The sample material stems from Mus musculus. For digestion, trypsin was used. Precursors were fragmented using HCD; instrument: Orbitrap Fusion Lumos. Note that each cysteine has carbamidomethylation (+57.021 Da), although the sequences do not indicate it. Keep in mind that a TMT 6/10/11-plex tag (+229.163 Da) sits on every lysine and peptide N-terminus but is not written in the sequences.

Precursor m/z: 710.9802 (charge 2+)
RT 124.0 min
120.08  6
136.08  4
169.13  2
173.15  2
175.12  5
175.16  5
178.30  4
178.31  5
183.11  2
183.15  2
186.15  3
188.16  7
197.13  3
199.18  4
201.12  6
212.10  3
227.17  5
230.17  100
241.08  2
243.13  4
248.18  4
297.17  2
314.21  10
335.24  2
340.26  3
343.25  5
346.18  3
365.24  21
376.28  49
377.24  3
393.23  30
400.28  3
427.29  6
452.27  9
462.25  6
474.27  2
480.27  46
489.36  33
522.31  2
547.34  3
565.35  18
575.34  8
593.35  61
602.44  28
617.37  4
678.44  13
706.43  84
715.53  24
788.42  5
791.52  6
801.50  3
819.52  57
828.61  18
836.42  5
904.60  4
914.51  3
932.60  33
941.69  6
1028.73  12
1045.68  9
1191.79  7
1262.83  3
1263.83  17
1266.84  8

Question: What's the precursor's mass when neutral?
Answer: 1419.946 Da; that is (m/z − 1.00728) times 2.

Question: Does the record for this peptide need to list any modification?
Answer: No, none to report.

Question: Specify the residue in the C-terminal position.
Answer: The residue is lysine (K).

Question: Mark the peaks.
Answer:
136.08 imm. Y
183.11 internal SL-H2O
199.18 internal LL-CO
201.12 internal SL
227.17 internal LL
230.17 intact tag
314.21 internal SLL
340.26 internal LLL
365.24 a1
376.28 y1
393.23 b1
427.29 internal SLLL
452.27 a2
462.25 b2-H2O
480.27 b2
489.36 y2
565.35 a3
575.34 b3-H2O
593.35 b3
602.44 y3
678.44 a4
706.43 b4
715.53 y4
791.52 a5
801.50 b5-H2O
819.52 b5
828.61 y5
904.60 a6
932.60 b6
941.69 y6
1028.73 y7
1045.68 b7

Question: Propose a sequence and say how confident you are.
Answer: YSLLLLLK
Chance of being right: 0.99
Alternatives: none found

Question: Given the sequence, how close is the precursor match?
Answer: The m/z calculates to 710.9808, so the error is -0.9 ppm.

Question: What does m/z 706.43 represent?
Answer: m/z 706.43 is due to b4, that is, the first 4 residues (YSLL), charge 1+.